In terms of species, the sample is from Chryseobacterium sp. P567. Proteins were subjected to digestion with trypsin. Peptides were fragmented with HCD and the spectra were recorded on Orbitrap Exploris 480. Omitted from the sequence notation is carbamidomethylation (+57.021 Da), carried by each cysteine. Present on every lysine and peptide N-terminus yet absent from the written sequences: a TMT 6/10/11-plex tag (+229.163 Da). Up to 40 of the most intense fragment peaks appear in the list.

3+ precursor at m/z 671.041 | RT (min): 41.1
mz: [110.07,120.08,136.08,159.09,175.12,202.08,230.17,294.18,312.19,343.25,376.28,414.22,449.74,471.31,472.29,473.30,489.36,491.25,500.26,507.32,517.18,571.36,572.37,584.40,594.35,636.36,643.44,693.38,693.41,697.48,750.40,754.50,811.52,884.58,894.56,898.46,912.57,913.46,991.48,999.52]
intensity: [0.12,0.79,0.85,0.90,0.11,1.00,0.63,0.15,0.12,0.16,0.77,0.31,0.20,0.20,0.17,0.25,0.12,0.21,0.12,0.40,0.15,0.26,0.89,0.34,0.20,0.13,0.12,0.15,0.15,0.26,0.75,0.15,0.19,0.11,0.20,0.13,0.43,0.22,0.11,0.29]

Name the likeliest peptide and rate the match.
LQIIGGTWYGGEMK
Chance of being right: 0.99
Could also be: none

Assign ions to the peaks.
136.08 (imm(Y)), 159.09 (imm(W)), 230.17 (whole tag), 343.25 (b1), 376.28 (y1), 471.31 (b2), 507.32 (y2), 584.40 (b3), 636.36 (y3), 693.38 (y4), 697.48 (b4), 750.40 (y5), 754.50 (b5), 811.52 (b6), 884.58 (a7), 894.56 (b7-18), 912.57 (b7), 913.46 (y6)